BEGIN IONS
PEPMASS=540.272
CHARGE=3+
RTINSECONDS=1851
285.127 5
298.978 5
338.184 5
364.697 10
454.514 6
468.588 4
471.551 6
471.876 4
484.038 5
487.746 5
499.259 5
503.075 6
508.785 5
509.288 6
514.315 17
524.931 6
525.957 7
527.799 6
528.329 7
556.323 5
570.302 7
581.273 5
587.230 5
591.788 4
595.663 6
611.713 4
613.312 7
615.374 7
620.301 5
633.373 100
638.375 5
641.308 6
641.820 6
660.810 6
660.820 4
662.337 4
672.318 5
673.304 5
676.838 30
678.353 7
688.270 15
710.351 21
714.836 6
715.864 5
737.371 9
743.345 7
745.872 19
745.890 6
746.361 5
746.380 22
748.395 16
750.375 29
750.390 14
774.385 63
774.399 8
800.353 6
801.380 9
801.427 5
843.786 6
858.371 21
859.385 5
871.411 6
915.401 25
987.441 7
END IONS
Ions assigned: [(633.373, "y5"), (748.395, "y6 +D"), (660.820, "y10++"), (710.351, "y11++ +V"), (745.872, "y12++ +A"), (774.385, "y13++ +G"), (570.302, "b6"), (871.411, "b8 +WD"), (620.301, "b11++ +DPR"), (676.838, "b12++ +L"), (750.375, "b13++ +F"), (737.371, "y12-NH3++"), (514.315, "int PRLF"), (746.380, "y12++ M+1")]
Peptide: AGAVRDWDDPRLFT
Chance of being right: 99%
Modifications: none
Elemental formula: C72H107N21O22
Monoisotopic mass: 1617.7900 Da
Matched intensity: 51%
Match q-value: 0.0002
From protein: Glutamine--tRNA ligase (Qars1, Q8BML9)
Position in protein: 505-518
Observed mass: 1617.794 Da

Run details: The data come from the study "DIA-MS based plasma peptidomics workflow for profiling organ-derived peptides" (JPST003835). The biological material was derived from Mus musculus. No enzymatic digestion preceded the measurement of these peptides. Instrument of acquisition: timsTOF HT.